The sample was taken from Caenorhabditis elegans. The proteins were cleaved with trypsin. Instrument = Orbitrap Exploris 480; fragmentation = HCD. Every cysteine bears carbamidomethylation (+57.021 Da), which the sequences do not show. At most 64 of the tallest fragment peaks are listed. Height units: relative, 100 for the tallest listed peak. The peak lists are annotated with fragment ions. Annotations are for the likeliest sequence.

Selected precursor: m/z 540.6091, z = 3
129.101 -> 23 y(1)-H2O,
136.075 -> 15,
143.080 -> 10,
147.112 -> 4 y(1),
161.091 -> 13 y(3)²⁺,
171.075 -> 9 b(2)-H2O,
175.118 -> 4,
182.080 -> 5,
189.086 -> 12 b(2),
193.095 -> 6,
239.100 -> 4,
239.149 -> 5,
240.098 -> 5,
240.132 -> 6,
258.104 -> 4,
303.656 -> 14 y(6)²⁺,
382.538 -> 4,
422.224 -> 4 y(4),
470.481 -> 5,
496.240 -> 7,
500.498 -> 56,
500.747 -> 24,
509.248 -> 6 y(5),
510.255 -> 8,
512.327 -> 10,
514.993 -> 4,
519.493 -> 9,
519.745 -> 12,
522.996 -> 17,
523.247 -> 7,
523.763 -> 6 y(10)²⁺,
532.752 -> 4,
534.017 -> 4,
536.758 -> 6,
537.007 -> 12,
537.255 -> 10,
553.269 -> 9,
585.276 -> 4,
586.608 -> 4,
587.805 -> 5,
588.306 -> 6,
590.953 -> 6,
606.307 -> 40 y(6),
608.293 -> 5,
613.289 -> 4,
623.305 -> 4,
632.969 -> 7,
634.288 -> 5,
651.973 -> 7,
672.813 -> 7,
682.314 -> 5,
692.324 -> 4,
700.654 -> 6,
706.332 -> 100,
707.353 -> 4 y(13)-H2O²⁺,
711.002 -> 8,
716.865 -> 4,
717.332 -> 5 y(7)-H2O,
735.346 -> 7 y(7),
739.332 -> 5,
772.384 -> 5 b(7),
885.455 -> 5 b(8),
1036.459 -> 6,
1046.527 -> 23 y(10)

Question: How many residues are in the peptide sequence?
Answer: Length: 15 residues.

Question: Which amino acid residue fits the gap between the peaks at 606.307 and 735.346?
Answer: Gap of 129.039 observed, consistent with residue mass 129.043 for glutamate (E).

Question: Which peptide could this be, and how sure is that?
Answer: STEQKPTIEPSTSSK
Match probability: 0.99
Other contenders: nothing close

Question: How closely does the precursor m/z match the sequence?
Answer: Expected m/z 540.6089; deviation +0.3 ppm.